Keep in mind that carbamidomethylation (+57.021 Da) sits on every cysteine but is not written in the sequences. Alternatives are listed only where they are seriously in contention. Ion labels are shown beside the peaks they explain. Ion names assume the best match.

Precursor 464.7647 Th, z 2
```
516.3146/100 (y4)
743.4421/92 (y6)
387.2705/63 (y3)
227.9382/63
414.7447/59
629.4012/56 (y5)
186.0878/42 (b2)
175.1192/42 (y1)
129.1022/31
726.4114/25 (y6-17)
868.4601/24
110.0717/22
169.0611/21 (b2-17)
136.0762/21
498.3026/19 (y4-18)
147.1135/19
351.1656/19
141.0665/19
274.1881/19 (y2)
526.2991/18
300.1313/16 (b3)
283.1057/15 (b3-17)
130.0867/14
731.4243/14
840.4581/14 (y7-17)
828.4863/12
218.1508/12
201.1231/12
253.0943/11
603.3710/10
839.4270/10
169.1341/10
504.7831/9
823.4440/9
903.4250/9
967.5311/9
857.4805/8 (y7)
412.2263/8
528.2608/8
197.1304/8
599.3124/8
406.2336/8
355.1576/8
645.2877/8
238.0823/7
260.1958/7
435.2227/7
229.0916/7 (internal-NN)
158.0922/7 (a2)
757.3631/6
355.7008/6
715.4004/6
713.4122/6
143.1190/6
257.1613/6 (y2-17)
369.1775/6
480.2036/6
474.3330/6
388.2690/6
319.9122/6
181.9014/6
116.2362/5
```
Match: ANNLELVR, probability 99%
Mods: none | Calculated mass: 927.5138 Da | Bond coverage: 7 of 7 | Residues whose order the peaks leave open: none

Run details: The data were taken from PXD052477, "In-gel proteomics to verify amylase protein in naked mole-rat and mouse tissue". Species in the dataset: Mus musculus and Heterocephalus glaber. The sample: extract: in-gel tryptic digest. Digestion protease: trypsin. Acquisition: HCD on Orbitrap Exploris 480.